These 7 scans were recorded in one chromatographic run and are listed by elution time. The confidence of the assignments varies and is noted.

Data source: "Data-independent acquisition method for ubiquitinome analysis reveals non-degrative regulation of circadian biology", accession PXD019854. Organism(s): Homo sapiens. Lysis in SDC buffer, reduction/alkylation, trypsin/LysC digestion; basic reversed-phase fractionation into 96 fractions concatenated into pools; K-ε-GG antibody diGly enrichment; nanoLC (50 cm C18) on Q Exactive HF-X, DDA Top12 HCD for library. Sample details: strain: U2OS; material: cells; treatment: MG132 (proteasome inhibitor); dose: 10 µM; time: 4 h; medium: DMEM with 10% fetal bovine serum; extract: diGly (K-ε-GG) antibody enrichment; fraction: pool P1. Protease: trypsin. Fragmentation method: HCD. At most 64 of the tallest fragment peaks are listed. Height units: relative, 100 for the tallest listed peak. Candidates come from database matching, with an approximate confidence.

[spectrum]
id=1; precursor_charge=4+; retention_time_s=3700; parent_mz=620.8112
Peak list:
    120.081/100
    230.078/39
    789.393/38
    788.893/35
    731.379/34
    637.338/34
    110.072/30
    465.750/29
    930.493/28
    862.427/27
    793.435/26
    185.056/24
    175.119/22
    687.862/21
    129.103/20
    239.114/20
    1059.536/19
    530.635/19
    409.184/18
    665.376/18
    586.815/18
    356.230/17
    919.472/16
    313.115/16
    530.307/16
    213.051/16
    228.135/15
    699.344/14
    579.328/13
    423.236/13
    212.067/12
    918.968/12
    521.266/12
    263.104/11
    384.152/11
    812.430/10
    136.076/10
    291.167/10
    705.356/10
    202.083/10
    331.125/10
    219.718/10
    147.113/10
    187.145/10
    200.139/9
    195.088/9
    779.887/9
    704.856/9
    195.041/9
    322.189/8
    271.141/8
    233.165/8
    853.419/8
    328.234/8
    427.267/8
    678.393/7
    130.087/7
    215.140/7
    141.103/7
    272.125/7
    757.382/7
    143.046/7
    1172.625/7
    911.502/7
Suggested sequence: DNTAK(gg)LFDSTTLEHQK(gg)TFR - probable
Monoisotopic mass: 2479.2092 Da
Peak assignments: y1 = 175.119, y2 = 322.189, y3 = 423.236, y4 = 665.376, y5 = 793.435, y6 = 930.493, y6^2 = 465.750, y7 = 1059.536, y8 = 1172.625, y8^2 = 586.815, y9^2 = 637.338, y10^2 = 687.862, y11^2 = 731.379, y12^2 = 788.893, y13^2 = 862.427, y14^2 = 918.968, b2 = 230.078, b3 = 331.125, b6 = 757.382, y7-H2O^2 = 521.266, y12-H2O^2 = 779.887, y13-H2O^2 = 853.419, b2-H2O = 212.067, b2-NH3 = 213.051, b3-H2O = 313.115, b4-H2O = 384.152, a2 = 202.083, internal-TL-CO = 187.145, internal-TL = 215.140, internal-FD = 263.104, internal-K(gg)L-CO = 328.234, internal-K(gg)L = 356.230, internal-AK(gg)L = 427.267, imm H = 110.072, imm F = 120.081, y12^2 13C = 789.393, y14^2 13C = 919.472

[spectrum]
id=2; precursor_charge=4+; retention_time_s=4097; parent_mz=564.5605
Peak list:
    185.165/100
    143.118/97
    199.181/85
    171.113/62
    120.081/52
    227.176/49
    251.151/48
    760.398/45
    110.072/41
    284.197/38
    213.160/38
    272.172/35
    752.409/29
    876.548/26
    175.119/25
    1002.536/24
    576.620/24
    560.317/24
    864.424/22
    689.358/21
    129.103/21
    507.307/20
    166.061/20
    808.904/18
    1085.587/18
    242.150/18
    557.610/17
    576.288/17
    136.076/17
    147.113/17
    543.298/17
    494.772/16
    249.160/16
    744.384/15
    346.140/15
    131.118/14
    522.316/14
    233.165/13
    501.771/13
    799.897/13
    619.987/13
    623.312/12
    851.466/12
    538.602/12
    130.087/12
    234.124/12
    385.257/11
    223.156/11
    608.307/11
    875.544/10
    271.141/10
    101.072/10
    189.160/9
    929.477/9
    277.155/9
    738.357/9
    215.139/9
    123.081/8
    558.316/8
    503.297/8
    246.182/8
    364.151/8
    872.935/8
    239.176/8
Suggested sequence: AVLLLQEK(gg)C(cam)PHVTEHIPR picked at isotope +1 - confident
Monoisotopic mass: 2253.2052 Da
Peak assignments: y1 = 175.119, y2 = 272.172, y3 = 385.257, y4 = 522.316, y6 = 752.409, y8^2 = 494.772, y9 = 1085.587, y9^2 = 543.298, y10^2 = 623.312, y11^2 = 744.384, y12^2 = 808.904, y13^2 = 872.935, y14^2 = 929.477, y14^3 = 619.987, b2 = 171.113, b3 = 284.197, y12-H2O^2 = 799.897, y13-NH3^2 = 864.424, a2 = 143.118, imm Q = 101.072, imm H = 110.072

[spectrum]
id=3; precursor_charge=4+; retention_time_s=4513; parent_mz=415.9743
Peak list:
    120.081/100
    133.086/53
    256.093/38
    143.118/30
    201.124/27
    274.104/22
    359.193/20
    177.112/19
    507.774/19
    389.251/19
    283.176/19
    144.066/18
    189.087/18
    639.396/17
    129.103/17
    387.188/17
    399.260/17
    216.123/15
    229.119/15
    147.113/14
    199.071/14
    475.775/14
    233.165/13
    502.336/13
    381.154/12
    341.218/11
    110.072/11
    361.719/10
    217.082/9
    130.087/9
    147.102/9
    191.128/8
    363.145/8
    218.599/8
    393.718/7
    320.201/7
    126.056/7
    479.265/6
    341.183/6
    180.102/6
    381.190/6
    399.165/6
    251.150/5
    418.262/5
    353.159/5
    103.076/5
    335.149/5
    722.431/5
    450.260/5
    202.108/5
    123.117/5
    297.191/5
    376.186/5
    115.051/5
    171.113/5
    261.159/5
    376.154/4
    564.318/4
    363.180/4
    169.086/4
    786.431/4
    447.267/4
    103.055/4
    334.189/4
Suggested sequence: DTGIFLDLM(ox)HLK(gg)K - confident
Monoisotopic mass: 1659.8654 Da
Peak assignments: y1 = 147.113, y2 = 389.251, y3 = 502.336, y4 = 639.396, y4^2 = 320.201, y5 = 786.431, y5^2 = 393.718, y6^2 = 450.260, y7^2 = 507.774, y8^2 = 564.318, b2 = 217.082, b3 = 274.104, b4 = 387.188, y1-H2O = 129.103, y1-NH3 = 130.087, y5-CH4SO = 722.431, y5-CH4SO^2 = 361.719, y6-CH4SO^2 = 418.262, y7-CH4SO^2 = 475.775, b2-H2O = 199.071, b3-H2O = 256.093, a2 = 189.087, a4 = 359.193, internal-GI-CO = 143.118, internal-GI = 171.113, internal-LD-CO = 201.124, internal-LD = 229.119, internal-IF-CO = 233.165, internal-HL = 251.150, internal-IF = 261.159, internal-DLM(ox) = 376.154, internal-FLD = 376.186, imm H = 110.072, imm F = 120.081

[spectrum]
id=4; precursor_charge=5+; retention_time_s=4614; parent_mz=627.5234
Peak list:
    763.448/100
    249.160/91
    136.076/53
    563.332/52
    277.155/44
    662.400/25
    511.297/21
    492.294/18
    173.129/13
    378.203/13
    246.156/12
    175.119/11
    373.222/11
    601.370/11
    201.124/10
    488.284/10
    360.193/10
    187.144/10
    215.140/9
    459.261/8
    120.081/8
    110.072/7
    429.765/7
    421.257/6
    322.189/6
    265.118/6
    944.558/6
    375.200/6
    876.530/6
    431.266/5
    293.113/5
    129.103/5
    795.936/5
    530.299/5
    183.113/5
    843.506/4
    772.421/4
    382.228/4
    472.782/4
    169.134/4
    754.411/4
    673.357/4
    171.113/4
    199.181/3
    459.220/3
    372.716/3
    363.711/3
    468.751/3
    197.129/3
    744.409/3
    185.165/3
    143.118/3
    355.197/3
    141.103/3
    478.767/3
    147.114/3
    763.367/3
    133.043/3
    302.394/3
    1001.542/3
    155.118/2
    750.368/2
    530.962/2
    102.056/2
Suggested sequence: LTDK(gg)TVIGC(cam)SGFHGDC(cam)LTLTK(gg)IIEAR - possible
Peak assignments: y1 = 175.119, y2 = 246.156, y3 = 375.200, y4 = 488.284, y5 = 601.370, y6 = 843.506, y7 = 944.558, y7^2 = 472.782, y19^3 = 750.368, b2 = 215.140, b5 = 673.357, b6 = 772.421, b2-H2O = 197.129, b6-H2O = 754.411, b6-NH3^2 = 378.203, a2 = 187.144, imm E = 102.056, imm H = 110.072, imm F = 120.081, imm C(cam) = 133.043

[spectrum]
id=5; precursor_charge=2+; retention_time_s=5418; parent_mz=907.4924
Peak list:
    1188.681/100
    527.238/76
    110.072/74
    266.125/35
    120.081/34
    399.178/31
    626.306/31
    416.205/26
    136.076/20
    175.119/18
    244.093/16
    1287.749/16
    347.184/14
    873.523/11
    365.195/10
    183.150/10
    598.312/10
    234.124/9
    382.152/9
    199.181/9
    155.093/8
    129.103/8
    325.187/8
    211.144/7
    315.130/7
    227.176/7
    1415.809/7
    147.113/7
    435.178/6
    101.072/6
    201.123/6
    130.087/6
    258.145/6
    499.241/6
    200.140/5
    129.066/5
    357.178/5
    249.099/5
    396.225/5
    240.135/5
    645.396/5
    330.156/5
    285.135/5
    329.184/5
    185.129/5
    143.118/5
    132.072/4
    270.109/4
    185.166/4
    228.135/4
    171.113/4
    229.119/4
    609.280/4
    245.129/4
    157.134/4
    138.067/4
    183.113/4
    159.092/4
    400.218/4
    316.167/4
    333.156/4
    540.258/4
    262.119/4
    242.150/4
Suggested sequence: (cam)-GFHQVPFAPIVFIER - unlikely; else GFH(cam)QVPFAPIVFIER - unlikely
These differ only in where the modification sits.
Peak assignments under the best match: y1 = 175.119, y7 = 873.523, y10 = 1188.681, y11 = 1287.749, y12 = 1415.809, b2 = 262.119, b3 = 399.178, b4 = 527.238, b5 = 626.306, y3-NH3 = 400.218, b5-NH3 = 609.280, a2 = 234.124, a4 = 499.241, a5 = 598.312, internal-PI-CO = 183.150, internal-QV-CO = 200.140, internal-PI = 211.144, internal-QV = 228.135, internal-PF = 245.129, internal-HQ = 266.125, internal-FH = 285.135, internal-PFA = 316.167, internal-QVP = 325.187, internal-HQV = 365.195, imm Q = 101.072, imm H = 110.072, imm F = 120.081

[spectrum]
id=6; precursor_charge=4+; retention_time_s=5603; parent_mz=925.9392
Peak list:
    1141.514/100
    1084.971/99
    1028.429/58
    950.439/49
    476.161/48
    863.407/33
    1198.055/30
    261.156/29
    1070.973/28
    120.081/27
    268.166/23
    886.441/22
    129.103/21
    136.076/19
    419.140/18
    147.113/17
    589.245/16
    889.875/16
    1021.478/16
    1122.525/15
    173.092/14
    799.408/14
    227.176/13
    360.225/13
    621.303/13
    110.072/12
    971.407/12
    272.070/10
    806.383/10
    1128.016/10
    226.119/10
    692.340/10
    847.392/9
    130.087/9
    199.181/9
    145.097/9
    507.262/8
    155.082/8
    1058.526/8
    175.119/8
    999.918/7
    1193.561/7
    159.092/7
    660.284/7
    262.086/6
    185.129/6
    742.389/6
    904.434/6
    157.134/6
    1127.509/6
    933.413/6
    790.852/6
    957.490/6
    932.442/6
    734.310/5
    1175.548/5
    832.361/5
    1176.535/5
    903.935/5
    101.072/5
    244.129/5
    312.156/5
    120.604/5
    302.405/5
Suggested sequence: C(cam)Q(-nh3)FGLAQEC(cam)LHHAQDYGGLLLLATASGNANM(ox)VNK - likely
Peak assignments: y1 = 147.113, y2 = 261.156, y3 = 360.225, y4 = 507.262, y5 = 621.303, y6 = 692.340, y7 = 806.383, y8 = 863.407, y9 = 950.439, y10 = 1021.478, y11 = 1122.525, y12 = 1193.561, b2 = 272.070, b3 = 419.140, b4 = 476.161, b5 = 589.245, b6 = 660.284, b14^2 = 832.361, b15^2 = 889.875, b16^2 = 971.407, b17^2 = 999.918, b18^2 = 1028.429, b19^2 = 1084.971, b20^2 = 1141.514, b21^2 = 1198.055, y1-H2O = 129.103, y1-NH3 = 130.087, y2-NH3 = 244.129, y7-CH4SO = 742.389, y8-CH4SO = 799.408, y9-CH4SO = 886.441, y9-NH3 = 933.413, y11-CH4SO = 1058.526, y12-H2O = 1175.548, y12-NH3 = 1176.535, internal-AT-CO = 145.097, internal-AT-H2O = 155.082, internal-LA-CO = 157.134, internal-AT = 173.092, internal-LA = 185.129, internal-LL-CO = 199.181, internal-LL = 227.176, internal-NM(ox) = 262.086, imm Q = 101.072, imm H = 110.072, imm F = 120.081, imm Y = 136.076

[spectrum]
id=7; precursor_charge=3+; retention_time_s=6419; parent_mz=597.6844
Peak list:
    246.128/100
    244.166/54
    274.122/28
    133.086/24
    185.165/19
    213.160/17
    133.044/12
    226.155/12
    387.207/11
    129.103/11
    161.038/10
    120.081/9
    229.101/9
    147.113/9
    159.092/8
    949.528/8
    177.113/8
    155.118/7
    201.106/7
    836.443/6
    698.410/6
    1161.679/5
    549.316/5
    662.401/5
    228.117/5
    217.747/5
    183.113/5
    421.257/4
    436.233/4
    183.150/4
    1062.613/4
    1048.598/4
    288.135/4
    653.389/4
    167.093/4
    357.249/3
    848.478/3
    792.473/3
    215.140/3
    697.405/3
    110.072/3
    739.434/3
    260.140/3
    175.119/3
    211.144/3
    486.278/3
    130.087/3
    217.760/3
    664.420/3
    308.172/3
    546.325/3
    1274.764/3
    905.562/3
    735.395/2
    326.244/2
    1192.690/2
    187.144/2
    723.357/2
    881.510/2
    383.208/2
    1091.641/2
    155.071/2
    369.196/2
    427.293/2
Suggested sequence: C(cam)ILVITWIQH(cam)LIPK - likely
Peak assignments: y1 = 147.113, y2 = 244.166, y3 = 357.249, y5 = 664.420, y6 = 792.473, y7 = 905.562, y8 = 1091.641, y8^2 = 546.325, y9 = 1192.690, y10^2 = 653.389, b2 = 274.122, b3 = 387.207, b4 = 486.278, y1-H2O = 129.103, y1-NH3 = 130.087, y2-H2O = 226.155, b3-H2O = 369.196, a1 = 133.044, a2 = 246.128, internal-IP-CO = 183.150, internal-LV-CO = 185.165, internal-IT-CO = 187.144, internal-IP = 211.144, internal-LV = 213.160, internal-IT = 215.140, internal-TW-CO = 260.140, internal-TW = 288.135, internal-H(cam)L = 308.172, internal-ILV = 326.244, internal-H(cam)LI = 421.257, internal-LVIT = 427.293, internal-IQH(cam) = 436.233, internal-IQH(cam)L = 549.316, imm H = 110.072, imm W = 159.092